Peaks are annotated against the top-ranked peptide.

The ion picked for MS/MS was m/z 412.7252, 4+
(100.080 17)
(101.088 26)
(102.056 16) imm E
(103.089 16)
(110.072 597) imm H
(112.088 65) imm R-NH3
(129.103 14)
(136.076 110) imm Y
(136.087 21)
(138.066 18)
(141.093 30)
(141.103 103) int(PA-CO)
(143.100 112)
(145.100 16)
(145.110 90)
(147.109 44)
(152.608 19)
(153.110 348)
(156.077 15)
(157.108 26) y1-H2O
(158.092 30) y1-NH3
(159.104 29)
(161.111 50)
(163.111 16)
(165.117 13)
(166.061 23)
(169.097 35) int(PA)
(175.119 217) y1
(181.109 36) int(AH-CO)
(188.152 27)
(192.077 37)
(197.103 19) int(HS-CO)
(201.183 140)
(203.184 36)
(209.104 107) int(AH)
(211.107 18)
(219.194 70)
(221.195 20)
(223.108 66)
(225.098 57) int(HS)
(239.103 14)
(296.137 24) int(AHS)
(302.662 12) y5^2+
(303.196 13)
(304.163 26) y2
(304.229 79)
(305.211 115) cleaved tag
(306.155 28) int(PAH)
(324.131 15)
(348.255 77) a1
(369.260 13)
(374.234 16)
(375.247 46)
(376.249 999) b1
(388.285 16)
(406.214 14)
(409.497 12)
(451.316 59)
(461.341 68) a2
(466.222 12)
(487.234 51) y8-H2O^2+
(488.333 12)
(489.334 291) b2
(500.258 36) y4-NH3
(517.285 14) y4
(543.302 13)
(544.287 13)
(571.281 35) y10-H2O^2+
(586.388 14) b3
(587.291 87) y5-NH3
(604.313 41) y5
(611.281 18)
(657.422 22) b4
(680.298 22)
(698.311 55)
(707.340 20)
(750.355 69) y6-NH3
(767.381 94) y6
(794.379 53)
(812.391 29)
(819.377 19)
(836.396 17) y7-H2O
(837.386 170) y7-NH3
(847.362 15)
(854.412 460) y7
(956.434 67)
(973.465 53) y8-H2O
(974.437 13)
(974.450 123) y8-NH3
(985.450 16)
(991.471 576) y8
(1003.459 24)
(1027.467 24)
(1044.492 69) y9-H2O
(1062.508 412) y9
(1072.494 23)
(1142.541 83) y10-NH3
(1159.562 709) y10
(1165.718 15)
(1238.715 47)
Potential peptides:
1) (+304.21)-ALPAHSYSGRER, probability 0.99
Modifications: an iTRAQ 8-plex tag on the N-terminus
Cleavages seen: 10 of 11
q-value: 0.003
Protein match: Vitronectin (VTN, P04004)
Protein positions: 259-270
Species: Homo sapiens
Measured neutral mass: 1646.872 Da
Residues the ladder does not order: G9-R10

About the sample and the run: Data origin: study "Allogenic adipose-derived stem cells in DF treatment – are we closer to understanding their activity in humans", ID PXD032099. Taxon: Homo sapiens. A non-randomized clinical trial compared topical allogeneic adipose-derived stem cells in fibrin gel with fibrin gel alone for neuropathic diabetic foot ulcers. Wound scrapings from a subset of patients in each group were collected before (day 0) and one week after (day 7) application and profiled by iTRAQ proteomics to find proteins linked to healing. Recorded for this sample: material: wound scraping; clinical group: neuropathic diabetic foot ulcer. The proteins had been digested by trypsin. Instrument: Q Exactive. Multiply charged fragments may be listed at their singly charged m/z, since the data were charge-deconvoluted.